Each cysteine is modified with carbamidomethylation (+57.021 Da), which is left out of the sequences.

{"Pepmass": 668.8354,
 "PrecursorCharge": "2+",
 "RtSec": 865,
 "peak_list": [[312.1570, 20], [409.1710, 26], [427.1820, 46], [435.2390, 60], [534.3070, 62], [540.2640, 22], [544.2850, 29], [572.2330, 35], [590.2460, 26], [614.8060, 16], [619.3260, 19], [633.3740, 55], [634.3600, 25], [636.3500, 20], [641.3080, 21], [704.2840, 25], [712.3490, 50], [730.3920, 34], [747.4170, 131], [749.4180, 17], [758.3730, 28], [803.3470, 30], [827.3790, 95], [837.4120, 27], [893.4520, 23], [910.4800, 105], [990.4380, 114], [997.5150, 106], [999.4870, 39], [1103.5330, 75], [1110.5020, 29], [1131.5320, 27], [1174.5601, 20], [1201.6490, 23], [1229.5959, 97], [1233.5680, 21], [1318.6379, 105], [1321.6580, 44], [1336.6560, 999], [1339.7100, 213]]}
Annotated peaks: 435.2390 = y3; 534.3070 = y4; 633.3740 = y5; 747.4170 = y6; 910.4800 = y7; 997.5150 = y8; 427.1820 = b4; 590.2460 = b5; 704.2840 = b6; 803.3470 = b7; 730.3920 = y6-NH3; 893.4520 = y7-NH3; 409.1710 = b4-H2O; 572.2330 = b5-H2O; 312.1570 = a3; 1336.6560 = precursor
Likeliest peptide: [-17.0265]-QDISYNVVCKK
Confidence in the match: 99%
Modifications: cyclisation to pyroglutamate on the N-terminus
Matched intensity: 60%
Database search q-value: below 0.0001
From protein: Ephrin type-A receptor 4 (Epha4, Q03137)
Location: 358-368
Organism: Mus musculus
Measured neutral mass: 1335.656 Da
Likely co-fragmented peptide: YALYDATYETK [z=2] - 540.2640 = y4; 712.3490 = y6; 827.3790 = y7; 990.4380 = y8; 1174.5601 = y10

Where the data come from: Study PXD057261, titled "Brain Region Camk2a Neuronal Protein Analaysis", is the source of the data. This one is from Mus musculus. Sample conditions: extract: BONCAT-labelled protein enrichment (DBCO beads). Proteolysis was carried out with trypsin. The spectra were recorded on timsTOF Pro.